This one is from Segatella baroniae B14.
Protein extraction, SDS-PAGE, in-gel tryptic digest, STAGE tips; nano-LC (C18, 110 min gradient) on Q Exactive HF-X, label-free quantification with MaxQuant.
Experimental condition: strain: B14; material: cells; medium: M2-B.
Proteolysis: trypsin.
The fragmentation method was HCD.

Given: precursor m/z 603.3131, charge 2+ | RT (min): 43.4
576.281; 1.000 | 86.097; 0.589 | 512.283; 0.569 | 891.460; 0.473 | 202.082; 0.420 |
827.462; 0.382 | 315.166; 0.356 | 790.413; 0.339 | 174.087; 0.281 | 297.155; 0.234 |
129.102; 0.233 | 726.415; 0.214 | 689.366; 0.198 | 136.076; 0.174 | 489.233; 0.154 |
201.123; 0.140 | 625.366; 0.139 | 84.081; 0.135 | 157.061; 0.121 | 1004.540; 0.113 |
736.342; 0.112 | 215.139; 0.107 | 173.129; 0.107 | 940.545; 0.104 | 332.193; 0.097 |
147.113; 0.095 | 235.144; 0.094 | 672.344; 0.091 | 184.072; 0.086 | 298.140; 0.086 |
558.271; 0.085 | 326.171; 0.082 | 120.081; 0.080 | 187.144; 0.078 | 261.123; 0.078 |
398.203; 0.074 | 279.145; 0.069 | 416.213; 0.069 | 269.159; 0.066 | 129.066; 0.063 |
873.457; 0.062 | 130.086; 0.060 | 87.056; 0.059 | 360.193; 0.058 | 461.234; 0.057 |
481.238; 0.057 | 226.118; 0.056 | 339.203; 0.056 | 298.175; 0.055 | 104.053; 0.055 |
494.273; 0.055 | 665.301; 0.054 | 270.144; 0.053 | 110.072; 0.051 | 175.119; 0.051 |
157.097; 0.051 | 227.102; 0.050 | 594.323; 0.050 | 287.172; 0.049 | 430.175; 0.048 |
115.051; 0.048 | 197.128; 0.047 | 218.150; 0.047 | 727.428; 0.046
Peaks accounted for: 576.281 -> y6, 86.097 -> imm(L/I), 512.283 -> y6-CH4SO, 891.460 -> y9, 202.082 -> b2, 827.462 -> y9-CH4SO, 315.166 -> b3, 790.413 -> y8, 174.087 -> a2, 297.155 -> b3-H2O, 129.102 -> y1-H2O, 726.415 -> y8-CH4SO, 689.366 -> y7, 201.123 -> y2-NH3, 625.366 -> y7-CH4SO, 84.081 -> imm(K-NH3), 1004.540 -> y10, 215.139 -> int. LT, 940.545 -> y10-CH4SO, 332.193 -> y4, 147.113 -> y1, 672.344 -> y7-NH3, 184.072 -> b2-H2O, 298.140 -> b3-NH3, 187.144 -> int. LT-CO, 398.203 -> b4-H2O, 416.213 -> b4, 129.066 -> int. GA, 873.457 -> y9-H2O, 130.086 -> y1-NH3, 87.056 -> a1, 104.053 -> imm(M), 287.172 -> a3, 430.175 -> int. PM[+15.9949]GGA, 115.051 -> int. GG, 197.128 -> int. LT-H2O, 218.150 -> y2
Assignment: NSLTTLPM[+15.9949]GGAK (prob. 99%)
Modified residues: oxidation on M8
Formula: C50H88N14O18S
Monoisotopic mass: 1204.6122 Da
Mass error: -0.4 ppm
Explained intensity: 78%
Bond coverage: 8 of 11
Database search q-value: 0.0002
Source protein: Glutamate dehydrogenase (PBR_2093, D8DY57)
Position in protein: 113-124
Taxon: Segatella baroniae
Precursor neutral mass: 1204.612 Da